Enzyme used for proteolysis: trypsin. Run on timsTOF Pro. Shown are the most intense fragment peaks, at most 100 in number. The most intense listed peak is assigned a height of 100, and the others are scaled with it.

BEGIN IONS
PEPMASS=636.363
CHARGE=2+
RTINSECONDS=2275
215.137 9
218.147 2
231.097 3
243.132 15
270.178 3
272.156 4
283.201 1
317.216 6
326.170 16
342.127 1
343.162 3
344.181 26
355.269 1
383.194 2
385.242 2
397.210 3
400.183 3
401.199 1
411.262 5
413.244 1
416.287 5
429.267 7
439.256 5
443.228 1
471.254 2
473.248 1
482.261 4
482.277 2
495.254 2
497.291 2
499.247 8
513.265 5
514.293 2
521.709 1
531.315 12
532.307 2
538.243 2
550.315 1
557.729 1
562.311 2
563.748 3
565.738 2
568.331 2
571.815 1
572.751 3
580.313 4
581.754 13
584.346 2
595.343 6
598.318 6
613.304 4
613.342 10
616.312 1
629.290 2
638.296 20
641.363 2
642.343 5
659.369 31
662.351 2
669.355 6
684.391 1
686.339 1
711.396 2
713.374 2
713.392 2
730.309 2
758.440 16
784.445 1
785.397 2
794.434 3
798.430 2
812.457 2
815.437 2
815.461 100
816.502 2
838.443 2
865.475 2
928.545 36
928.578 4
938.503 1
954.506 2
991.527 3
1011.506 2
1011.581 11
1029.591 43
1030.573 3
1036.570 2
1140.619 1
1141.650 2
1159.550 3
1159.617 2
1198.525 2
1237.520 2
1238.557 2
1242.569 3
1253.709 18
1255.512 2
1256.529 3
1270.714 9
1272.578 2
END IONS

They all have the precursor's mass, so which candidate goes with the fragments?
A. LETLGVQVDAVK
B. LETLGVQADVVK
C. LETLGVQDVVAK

C
Count of matched b and y ions: 10 for A, 10 for B and 12 for C.

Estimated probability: 0.99
Annotated peaks: y_2 218.147, y_3 317.216, y_4 416.287, y_5 531.315, y_6 659.369, y_7 758.440, y_8 815.461, y_9 928.545, y_10 1029.591, b_2 243.132, b_3 344.181, b_5 514.293, y_6-H2O 641.363, y_6-NH3 642.343, y_8-NH3 798.430, y_10-H2O 1011.581, y_11-H2O 1140.619, b_3-H2O 326.170, b_4-H2O 439.256, b_6-H2O 595.343, b_8-H2O 838.443, b_10-H2O 1036.570, a_2 215.137, int ET 231.097, int VQD 343.162, int GVQD 400.183